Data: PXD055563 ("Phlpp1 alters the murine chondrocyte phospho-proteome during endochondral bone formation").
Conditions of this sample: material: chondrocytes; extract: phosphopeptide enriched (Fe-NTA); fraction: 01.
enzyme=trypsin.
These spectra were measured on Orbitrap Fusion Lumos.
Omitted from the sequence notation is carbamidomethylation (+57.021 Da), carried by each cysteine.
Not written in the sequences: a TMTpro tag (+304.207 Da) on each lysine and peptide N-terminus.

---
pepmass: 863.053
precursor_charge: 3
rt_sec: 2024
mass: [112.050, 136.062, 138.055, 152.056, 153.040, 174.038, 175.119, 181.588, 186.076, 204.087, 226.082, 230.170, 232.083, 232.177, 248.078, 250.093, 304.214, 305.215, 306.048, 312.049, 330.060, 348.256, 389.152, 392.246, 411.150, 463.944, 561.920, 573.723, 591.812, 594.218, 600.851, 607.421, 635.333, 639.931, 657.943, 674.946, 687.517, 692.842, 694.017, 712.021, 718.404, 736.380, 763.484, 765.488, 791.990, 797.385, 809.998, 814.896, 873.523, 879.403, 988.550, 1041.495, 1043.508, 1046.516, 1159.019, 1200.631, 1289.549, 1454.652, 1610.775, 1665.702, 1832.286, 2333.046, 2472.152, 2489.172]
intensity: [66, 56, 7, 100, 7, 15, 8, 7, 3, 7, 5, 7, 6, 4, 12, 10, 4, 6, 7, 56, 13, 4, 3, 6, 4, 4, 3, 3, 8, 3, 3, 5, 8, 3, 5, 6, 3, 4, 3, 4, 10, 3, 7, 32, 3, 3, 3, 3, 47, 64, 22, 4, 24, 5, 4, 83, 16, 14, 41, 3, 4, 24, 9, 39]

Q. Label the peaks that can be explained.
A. 175.119: y1, 304.214: y2++, 305.215: cleaved tag, 392.246: b1, 591.812: y7-H2O++, 594.218: int. PDDHE, 607.421: y2, 635.333: b3, 692.842: y9-H3PO4++, 873.523: y4, 879.403: b5, 988.550: y5, 1200.631: y7, 1289.549: b9-H3PO4, 1610.775: y11-H3PO4

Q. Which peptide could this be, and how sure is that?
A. SNEEDPES[Phospho]DPDDHEKR [confident, 99%]